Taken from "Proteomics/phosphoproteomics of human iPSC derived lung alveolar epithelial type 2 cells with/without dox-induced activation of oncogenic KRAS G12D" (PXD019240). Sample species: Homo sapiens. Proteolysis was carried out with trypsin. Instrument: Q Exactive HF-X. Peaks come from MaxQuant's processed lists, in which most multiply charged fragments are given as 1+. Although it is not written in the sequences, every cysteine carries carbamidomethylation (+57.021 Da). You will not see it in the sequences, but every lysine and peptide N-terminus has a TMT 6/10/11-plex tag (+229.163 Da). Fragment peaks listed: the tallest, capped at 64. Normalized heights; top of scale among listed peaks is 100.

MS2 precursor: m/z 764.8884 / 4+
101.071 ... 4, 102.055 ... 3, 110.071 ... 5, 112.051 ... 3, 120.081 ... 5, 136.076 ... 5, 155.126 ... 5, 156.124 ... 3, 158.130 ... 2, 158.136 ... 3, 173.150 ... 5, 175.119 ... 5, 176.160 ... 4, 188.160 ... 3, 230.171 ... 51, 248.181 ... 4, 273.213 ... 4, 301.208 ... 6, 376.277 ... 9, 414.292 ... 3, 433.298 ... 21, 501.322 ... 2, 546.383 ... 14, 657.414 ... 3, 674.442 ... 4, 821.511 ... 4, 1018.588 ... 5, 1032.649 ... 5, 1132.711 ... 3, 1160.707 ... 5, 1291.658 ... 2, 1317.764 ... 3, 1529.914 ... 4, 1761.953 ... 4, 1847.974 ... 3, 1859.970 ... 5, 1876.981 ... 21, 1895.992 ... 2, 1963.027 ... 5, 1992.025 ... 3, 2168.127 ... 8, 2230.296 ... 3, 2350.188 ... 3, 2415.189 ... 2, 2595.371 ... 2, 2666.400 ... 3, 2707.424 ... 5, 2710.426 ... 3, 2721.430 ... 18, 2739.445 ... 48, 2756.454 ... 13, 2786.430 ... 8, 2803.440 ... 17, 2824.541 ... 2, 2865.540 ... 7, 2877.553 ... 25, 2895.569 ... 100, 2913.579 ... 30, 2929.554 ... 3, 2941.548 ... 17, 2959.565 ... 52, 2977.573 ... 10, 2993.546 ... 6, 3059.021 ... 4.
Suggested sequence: ALSSSKQS(+79.97)SSSRDDNM(+15.99)FQIGK
Confidence: 0.25
Could also be: ALSSSKQSSSS(+79.97)RDDNM(+15.99)FQIGK [0.25]; ALSSSKQSS(+79.97)SSRDDNM(+15.99)FQIGK [0.25]; ALSSSKQSSS(+79.97)SRDDNM(+15.99)FQIGK [0.20]
Source protein: Activated RNA polymerase II transcriptional coactivator p15 (SUB1, P53999) | Location: 48-68 | Measured neutral mass: 3055.524 Da
Peak annotations, assuming the first:
| m/z | ion |
|---|---|
| 101.071 | immonium Q |
| 120.081 | immonium F |
| 230.171 | whole tag |
| 273.213 | a_1 |
| 301.208 | b_1 |
| 376.277 | y_1 |
| 414.292 | b_2 |
| 433.298 | y_2 |
| 501.322 | b_3 |
| 546.383 | y_3 |
| 657.414 | y_4-NH3 |
| 674.442 | y_4 |
| 821.511 | y_5 |
| 1018.588 | y_7-CH4SO |
| 1032.649 | b_6 |
| 1132.711 | a_7 |
| 1160.707 | b_7 |
| 1761.953 | b_13-H3PO4 |
| 1876.981 | b_14-H3PO4 |